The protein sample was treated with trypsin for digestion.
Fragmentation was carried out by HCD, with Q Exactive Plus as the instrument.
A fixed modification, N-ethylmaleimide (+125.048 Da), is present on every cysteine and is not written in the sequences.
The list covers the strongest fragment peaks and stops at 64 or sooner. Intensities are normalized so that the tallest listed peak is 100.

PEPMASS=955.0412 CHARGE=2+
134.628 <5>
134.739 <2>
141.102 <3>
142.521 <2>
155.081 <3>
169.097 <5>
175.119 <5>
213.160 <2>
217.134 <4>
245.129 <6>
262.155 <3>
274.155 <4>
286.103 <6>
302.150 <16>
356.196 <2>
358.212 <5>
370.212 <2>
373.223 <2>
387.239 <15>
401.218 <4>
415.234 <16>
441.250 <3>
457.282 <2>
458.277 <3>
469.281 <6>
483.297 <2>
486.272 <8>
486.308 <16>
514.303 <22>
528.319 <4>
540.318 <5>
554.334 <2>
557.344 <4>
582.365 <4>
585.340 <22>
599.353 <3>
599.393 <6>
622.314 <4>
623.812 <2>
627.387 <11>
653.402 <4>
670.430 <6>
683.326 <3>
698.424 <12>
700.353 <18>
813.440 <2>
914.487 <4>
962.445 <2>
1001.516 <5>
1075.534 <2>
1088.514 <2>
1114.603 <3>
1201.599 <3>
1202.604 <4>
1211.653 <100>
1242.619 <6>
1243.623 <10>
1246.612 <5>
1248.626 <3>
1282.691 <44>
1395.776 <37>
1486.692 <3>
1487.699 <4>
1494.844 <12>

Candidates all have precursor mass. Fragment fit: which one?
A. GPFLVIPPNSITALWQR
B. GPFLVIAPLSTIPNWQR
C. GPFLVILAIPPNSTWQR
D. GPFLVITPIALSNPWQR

B, namely GPFLVIAPLSTIPNWQR. Matched b and y fragment ions: 9 for A, 16 for B, 9 for C and 10 for D.

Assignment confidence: secure
Fragment ions:
int. AP-28	141.10
b2	155.08
int. AP	169.10
y1	175.12
int. LV	213.16
int. PF-28	217.13
int. PF	245.13
a3	274.16
b3	302.15
int. PFL	358.21
a4	387.24
b4	415.23
int. PFLV	457.28
a5	486.31
b5	514.30
a6	599.39
b6	627.39
a7	670.43
y5-17	683.33
b7	698.42
y5	700.35
y6	813.44
y7	914.49
y8	1001.52
y9	1114.60
y10	1211.65
y11	1282.69
y12	1395.78
y13	1494.84